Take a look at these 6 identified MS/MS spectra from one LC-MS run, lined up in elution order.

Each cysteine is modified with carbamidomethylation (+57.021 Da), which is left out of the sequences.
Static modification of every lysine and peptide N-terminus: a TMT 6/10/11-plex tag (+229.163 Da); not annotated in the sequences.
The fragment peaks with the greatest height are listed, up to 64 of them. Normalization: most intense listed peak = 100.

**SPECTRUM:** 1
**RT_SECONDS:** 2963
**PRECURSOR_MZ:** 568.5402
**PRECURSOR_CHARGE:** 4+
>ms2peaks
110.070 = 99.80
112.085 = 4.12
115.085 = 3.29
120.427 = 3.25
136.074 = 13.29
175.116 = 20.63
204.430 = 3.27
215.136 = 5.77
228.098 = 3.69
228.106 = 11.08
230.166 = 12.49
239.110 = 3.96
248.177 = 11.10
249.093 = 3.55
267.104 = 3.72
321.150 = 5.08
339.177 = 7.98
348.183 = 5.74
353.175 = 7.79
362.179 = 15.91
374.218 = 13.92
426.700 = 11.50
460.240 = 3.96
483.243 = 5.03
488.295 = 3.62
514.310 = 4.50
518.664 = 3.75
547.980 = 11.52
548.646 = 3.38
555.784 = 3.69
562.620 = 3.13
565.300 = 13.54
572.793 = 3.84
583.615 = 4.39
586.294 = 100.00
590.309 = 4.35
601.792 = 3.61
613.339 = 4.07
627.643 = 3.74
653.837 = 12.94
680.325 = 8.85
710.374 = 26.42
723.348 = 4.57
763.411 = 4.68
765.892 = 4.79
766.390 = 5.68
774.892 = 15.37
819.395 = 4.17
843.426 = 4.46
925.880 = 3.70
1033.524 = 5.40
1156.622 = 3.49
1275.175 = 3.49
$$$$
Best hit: GSPDHELQQTIRDNLYR [0.99]
Theoretical neutral mass: 2270.1606 Da; Intensity explained: 78%; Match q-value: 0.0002
Explained peaks: {"110.07": "H immonium", "112.09": "R-17 immonium", "136.07": "Y immonium", "175.12": "y1", "215.14": "int TI", "230.17": "tag ion", "239.11": "int HE-28", "249.09": "int HE-18", "267.10": "int HE", "321.15": "y2-17", "353.18": "b5-18^2", "362.18": "b5^2", "374.22": "b2", "426.70": "b6^2", "483.24": "b7^2", "562.62": "y13^3", "565.30": "y4", "586.29": "b4", "653.84": "y10^2", "680.33": "y5", "710.37": "y11^2", "723.35": "b5", "765.89": "y12-18^2", "766.39": "y12-17^2", "774.89": "y12^2", "819.40": "y6-17", "843.43": "y13^2", "1033.52": "y8-17"}

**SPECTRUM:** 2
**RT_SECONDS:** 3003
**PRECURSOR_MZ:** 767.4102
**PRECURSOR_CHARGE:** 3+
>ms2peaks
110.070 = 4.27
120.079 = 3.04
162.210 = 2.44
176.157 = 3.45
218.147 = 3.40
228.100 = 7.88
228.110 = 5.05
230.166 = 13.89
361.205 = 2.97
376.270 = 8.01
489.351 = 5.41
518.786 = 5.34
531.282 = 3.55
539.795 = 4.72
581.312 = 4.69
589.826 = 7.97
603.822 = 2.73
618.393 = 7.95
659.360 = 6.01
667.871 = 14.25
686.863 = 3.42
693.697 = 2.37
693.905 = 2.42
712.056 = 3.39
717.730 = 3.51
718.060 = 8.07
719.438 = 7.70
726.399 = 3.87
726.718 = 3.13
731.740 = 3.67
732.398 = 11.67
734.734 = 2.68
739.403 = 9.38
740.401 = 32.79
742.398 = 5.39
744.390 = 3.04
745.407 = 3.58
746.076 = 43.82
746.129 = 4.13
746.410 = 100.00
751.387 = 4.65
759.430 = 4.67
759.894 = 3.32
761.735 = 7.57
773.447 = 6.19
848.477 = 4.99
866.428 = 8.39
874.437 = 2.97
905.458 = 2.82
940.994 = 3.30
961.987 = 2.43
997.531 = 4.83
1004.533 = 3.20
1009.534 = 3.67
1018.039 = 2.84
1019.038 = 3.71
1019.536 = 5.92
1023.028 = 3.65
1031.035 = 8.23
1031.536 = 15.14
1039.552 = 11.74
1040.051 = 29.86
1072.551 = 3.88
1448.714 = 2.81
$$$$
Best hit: MIREYRQM(+15.99)VETELK [0.90]
Theoretical neutral mass: 2299.2434 Da; Intensity explained: 43%; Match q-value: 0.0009
Explained peaks: {"230.17": "tag ion", "361.21": "b1", "376.27": "y1", "489.35": "y2", "531.28": "b6-17^2", "539.80": "b6^2", "603.82": "b7^2", "618.39": "y3", "719.44": "y4", "742.40": "b4-17", "746.08": "precursor-64^3", "746.41": "precursor-64^3 iso1", "759.43": "b4", "761.74": "precursor-17^3", "848.48": "y5", "905.46": "b5-17", "961.99": "y13-17^2"}

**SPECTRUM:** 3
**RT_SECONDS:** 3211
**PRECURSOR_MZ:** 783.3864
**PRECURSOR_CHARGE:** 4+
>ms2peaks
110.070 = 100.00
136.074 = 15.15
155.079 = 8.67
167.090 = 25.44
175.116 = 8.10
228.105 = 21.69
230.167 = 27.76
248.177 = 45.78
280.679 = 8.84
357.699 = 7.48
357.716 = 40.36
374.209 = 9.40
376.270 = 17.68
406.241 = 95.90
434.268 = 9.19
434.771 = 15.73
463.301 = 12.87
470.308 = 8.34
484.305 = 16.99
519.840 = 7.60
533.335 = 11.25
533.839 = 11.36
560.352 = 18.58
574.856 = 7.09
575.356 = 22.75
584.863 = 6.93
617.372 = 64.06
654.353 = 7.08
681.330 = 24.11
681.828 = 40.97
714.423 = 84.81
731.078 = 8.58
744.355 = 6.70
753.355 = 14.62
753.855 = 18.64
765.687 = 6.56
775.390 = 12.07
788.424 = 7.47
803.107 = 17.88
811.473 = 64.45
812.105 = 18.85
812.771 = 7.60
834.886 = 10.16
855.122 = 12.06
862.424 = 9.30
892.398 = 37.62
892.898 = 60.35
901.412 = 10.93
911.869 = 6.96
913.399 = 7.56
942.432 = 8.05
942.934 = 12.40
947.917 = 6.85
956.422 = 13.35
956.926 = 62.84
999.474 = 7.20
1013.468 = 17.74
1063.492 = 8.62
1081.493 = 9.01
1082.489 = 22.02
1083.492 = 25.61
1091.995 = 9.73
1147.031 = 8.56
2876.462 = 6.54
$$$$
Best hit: ESLSESRDLDGSYDQLTGHPPGPSK [0.99]
Theoretical neutral mass: 3129.5620 Da; Intensity explained: 60%; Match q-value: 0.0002
Explained peaks: {"110.07": "H immonium", "136.07": "Y immonium", "155.08": "int PG", "230.17": "tag ion", "280.68": "y3^2", "357.72": "y5^2", "376.27": "y1", "406.24": "y6^2", "463.30": "y2", "560.35": "y3", "617.37": "y4", "681.33": "b10^2", "714.42": "y5", "744.36": "b12-18^2", "753.36": "b12^2", "753.86": "b12^2 iso1", "775.39": "b5", "811.47": "y6", "834.89": "b13^2", "862.42": "b6", "892.40": "b14^2", "892.90": "b14^2 iso1", "947.92": "b15-17^2", "956.42": "b15^2", "1063.49": "b17^2", "1083.49": "b18-17^2", "1092.00": "b18^2"}

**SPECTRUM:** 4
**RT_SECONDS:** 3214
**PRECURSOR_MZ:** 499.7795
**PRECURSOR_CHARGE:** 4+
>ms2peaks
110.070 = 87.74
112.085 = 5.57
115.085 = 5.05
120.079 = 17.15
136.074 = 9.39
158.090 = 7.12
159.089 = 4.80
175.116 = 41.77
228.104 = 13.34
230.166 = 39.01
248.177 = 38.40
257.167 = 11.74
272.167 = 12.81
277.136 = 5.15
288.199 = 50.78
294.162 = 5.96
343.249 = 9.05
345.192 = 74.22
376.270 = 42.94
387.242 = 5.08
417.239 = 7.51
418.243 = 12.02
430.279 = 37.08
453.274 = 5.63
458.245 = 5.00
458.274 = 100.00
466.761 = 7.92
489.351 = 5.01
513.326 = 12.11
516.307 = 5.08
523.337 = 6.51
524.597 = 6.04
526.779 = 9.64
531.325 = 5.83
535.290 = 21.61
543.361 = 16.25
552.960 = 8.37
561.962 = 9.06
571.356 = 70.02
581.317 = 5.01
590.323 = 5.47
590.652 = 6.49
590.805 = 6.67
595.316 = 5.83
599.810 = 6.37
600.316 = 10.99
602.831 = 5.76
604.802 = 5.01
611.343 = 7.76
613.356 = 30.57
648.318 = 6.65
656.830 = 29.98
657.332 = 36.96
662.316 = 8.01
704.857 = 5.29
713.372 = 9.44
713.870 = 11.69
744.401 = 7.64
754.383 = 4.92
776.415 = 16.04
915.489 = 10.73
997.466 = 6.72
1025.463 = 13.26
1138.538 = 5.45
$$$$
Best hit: DLLINEHRYPVEIR [0.99]
Theoretical neutral mass: 1995.1104 Da; Intensity explained: 70%; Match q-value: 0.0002
Explained peaks: {"110.07": "H immonium", "112.09": "R-17 immonium", "136.07": "Y immonium", "158.09": "y1-17", "175.12": "y1", "230.17": "tag ion", "288.20": "y2", "294.16": "int HR", "345.19": "b1", "417.24": "y3", "430.28": "a2", "458.25": "y7-17^2", "458.27": "b2", "466.76": "y7^2", "516.31": "y4", "526.78": "y8-17^2", "535.29": "y8^2", "543.36": "a3", "571.36": "b3", "590.81": "y9-18^2", "599.81": "y9^2", "613.36": "y5", "648.32": "y10-17^2", "656.83": "y10^2", "657.33": "y10^2 iso1", "704.86": "y11-17^2", "713.37": "y11^2", "713.87": "y11^2 iso1", "776.42": "y6", "915.49": "y7-17"}

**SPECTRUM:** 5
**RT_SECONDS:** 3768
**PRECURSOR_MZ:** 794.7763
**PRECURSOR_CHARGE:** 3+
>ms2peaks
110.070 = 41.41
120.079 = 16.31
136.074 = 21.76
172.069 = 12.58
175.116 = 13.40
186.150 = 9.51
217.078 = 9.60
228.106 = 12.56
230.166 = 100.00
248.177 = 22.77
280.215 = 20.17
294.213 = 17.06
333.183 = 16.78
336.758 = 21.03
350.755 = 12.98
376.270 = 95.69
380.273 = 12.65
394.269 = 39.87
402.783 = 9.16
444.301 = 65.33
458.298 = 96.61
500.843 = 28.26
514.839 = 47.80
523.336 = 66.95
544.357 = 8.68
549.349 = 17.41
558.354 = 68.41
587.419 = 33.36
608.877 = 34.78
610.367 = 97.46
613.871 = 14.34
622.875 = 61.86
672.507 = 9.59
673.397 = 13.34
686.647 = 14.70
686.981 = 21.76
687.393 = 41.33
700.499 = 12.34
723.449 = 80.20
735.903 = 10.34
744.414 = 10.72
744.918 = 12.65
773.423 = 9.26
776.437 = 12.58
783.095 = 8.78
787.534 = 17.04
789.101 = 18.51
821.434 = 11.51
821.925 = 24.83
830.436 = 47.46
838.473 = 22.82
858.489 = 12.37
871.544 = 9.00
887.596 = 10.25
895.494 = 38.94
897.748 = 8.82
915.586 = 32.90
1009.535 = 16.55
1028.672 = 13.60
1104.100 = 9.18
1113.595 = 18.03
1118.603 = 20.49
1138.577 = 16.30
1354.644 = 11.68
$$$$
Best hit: KISQLSEENGDLSFK [0.99]
Theoretical neutral mass: 2381.3411 Da; Intensity explained: 72%; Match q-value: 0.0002
Explained peaks: {"120.08": "F immonium", "172.07": "int NG", "217.08": "int SE", "230.17": "tag ion", "294.21": "b1^2", "350.76": "b2^2", "376.27": "y1", "394.27": "b3^2", "458.30": "b4^2", "514.84": "b5^2", "523.34": "y2", "549.35": "b6-18^2", "558.35": "b6^2", "587.42": "b1", "610.37": "y3", "613.87": "b7-18^2", "622.88": "b7^2", "672.51": "a2", "687.39": "b8^2", "700.50": "b2", "723.45": "y4", "735.90": "b9-17^2", "744.41": "b9^2", "744.92": "b9^2 iso1", "787.53": "b3", "789.10": "precursor-17^3", "821.43": "b11-18^2", "821.93": "b11-17^2", "830.44": "b11^2", "838.47": "y5", "887.60": "a4", "895.49": "y6", "915.59": "b4", "1009.54": "y7", "1028.67": "b5", "1138.58": "y8", "1354.64": "y10"}

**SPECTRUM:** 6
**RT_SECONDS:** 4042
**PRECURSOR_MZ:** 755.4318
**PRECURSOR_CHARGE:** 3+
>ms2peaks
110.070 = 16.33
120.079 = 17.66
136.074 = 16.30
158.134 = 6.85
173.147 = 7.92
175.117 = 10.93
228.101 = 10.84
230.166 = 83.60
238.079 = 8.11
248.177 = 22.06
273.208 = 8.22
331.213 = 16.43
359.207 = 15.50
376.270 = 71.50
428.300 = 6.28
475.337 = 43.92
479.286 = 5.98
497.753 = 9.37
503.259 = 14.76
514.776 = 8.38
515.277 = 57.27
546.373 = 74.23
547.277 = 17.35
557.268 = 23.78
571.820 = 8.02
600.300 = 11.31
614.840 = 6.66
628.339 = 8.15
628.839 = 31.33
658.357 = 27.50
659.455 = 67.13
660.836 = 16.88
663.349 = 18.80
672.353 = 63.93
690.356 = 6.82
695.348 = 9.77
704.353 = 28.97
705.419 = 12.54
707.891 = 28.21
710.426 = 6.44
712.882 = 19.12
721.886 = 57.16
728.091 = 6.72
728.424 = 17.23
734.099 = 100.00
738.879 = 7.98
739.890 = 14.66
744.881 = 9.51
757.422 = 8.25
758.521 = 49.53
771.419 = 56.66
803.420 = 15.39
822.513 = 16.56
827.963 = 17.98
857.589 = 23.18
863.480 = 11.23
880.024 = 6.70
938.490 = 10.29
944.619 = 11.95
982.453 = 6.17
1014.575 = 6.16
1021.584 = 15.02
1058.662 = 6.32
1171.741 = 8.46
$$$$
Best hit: EM(+15.99)DKDLNSVVIAVK [0.99]
Theoretical neutral mass: 2263.3066 Da; Intensity explained: 50%; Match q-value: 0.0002
Explained peaks: {"230.17": "tag ion", "331.21": "a1", "359.21": "b1", "376.27": "y1", "475.34": "y2", "546.37": "y3", "547.28": "b5^2", "557.27": "b3-64", "659.46": "y4", "660.84": "b7^2", "695.35": "b8-18^2", "704.35": "b8^2", "734.10": "precursor-64^3", "744.88": "b9-18^2", "758.52": "y5", "803.42": "b10^2", "822.51": "y11^2", "857.59": "y6", "880.02": "y12^2", "944.62": "y7", "1058.66": "y8", "1171.74": "y9"}

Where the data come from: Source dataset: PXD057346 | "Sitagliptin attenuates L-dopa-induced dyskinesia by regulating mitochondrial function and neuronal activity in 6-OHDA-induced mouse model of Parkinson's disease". The sample analysed here came from Mus musculus. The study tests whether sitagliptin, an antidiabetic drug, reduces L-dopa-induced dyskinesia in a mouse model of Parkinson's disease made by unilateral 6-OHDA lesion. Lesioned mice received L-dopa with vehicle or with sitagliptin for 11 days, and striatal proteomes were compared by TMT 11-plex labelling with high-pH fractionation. Digested with trypsin. Note that the data were acquired on Orbitrap Exploris 240 with HCD fragmentation.